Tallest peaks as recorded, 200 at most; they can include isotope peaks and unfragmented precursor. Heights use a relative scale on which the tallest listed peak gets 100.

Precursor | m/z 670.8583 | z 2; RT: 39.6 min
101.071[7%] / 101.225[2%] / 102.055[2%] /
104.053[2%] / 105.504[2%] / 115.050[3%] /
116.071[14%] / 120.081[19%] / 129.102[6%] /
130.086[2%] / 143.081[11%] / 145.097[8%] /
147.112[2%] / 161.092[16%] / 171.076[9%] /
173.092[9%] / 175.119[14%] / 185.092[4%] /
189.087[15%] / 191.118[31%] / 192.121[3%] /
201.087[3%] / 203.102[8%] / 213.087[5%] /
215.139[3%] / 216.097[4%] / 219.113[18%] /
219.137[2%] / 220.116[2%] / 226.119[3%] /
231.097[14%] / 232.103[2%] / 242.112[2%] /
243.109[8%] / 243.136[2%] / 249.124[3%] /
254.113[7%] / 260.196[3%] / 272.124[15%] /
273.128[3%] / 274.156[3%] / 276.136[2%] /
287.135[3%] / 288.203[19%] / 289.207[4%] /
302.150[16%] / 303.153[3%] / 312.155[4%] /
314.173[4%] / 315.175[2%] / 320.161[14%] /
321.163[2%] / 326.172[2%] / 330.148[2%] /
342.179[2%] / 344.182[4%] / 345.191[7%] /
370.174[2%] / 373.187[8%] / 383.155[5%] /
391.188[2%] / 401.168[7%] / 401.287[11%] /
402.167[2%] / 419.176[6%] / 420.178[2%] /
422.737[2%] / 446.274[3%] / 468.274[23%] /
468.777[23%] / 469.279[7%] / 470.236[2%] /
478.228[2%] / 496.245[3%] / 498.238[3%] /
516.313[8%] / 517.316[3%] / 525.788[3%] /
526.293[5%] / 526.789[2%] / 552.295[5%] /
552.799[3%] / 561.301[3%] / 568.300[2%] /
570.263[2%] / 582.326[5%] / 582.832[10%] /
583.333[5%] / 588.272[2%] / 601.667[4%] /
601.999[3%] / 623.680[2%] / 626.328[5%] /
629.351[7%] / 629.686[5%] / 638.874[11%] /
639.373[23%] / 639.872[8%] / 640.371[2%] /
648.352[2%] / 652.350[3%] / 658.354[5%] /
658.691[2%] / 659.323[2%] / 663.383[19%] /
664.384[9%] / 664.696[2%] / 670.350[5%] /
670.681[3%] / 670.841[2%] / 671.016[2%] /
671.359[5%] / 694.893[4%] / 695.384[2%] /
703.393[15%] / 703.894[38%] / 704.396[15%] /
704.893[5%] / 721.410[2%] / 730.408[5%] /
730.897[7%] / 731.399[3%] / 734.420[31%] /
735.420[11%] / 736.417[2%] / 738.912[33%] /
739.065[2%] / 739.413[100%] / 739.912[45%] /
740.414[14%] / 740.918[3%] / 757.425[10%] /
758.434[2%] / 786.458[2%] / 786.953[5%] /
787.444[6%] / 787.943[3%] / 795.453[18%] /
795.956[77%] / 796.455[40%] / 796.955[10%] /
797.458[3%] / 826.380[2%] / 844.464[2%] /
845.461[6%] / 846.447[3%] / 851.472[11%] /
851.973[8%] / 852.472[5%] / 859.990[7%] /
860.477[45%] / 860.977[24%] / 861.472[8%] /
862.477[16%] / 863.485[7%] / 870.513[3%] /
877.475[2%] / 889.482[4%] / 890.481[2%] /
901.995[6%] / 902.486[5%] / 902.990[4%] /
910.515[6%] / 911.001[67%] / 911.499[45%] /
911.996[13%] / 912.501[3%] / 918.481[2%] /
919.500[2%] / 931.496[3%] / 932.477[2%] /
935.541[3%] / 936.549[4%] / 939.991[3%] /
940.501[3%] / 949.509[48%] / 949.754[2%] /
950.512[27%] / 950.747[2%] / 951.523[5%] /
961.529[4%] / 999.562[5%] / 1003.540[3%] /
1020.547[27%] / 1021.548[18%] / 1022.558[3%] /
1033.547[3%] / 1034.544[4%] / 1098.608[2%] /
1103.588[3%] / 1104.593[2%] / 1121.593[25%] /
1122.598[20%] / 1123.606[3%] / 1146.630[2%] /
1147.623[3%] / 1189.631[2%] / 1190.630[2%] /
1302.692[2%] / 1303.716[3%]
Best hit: AFTASQAFDLLR picked at isotope +1
Conf.: 90%
Runners-up: none found
Mods: none
Theoretical neutral mass: 1338.6932 Da
Share of listed intensity explained: 29%
Cleavages seen: 10 of 11
Order not fixed by the main ion series: A1-F2
Labelled peaks: y1 = 175.12, y2 = 288.20, y3 = 401.29, y4 = 516.31, y5 = 663.38, y6 = 734.42, y7 = 862.48, y8 = 949.51, y9 = 1020.55, y10 = 1121.59, y10++ = 561.30, b2 = 219.11, b3 = 320.16, b5 = 478.23, y7-H2O = 844.46, y7-H2O++ = 422.74, y8-H2O = 931.50, y8-NH3 = 932.48, y10-H2O = 1103.59, y10-H2O++ = 552.30, y11-NH3++ = 626.33, b3-H2O = 302.15, b4-H2O = 373.19, b6-H2O = 588.27, a2 = 191.12, precursor++ = 670.35, int. ASQ = 287.14, immonium Q = 101.07, immonium F = 120.08, a2 iso1 = 192.12, b2 iso1 = 220.12, y2 iso1 = 289.21, b3-H2O iso1 = 303.15, b3 iso1 = 321.16, y4 iso1 = 517.32, y10-H2O++ iso1 = 552.80, y5 iso1 = 664.38, y6 iso1 = 735.42, y6 iso2 = 736.42, y7-H2O iso1 = 845.46, y7 iso1 = 863.49, y8 iso1 = 950.51, y8 iso2 = 951.52, y9 iso1 = 1021.55, y9 iso2 = 1022.56, y10-H2O iso1 = 1104.59, y10 iso1 = 1122.60, y10 iso2 = 1123.61

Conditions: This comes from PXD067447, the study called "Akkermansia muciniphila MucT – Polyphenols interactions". The sample was taken from Akkermansia muciniphila ATCC BAA-835. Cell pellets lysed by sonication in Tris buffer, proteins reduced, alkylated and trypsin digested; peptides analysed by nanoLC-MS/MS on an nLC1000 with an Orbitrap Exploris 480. Digested with trypsin. Tandem mass spectra were obtained on Orbitrap Exploris 480 by means of HCD fragmentation.